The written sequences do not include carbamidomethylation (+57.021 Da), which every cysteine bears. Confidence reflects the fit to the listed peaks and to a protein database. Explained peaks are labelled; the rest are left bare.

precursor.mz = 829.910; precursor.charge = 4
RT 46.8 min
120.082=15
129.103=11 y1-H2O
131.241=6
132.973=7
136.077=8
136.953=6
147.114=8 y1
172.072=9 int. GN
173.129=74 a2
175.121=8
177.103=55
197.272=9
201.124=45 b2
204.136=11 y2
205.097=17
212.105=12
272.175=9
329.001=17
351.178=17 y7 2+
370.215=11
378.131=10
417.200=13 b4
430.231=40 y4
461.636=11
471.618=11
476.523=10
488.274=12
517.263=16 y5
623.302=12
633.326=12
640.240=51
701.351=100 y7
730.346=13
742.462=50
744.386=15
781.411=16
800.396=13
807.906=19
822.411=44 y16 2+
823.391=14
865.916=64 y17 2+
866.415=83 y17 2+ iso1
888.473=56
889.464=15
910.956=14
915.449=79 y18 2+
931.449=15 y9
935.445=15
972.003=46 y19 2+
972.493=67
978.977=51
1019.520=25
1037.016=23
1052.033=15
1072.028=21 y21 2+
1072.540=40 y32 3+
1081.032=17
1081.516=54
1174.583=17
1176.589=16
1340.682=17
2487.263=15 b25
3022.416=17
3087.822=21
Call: TVTDVSTIDGNAAELVSGRPVSDTTEPSSPEGK
Confidence: highly likely, 90%
PTMs: none | Elemental formula: C137H226N38O57

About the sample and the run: The sample was taken from Homo sapiens. The fragmentation method was HCD.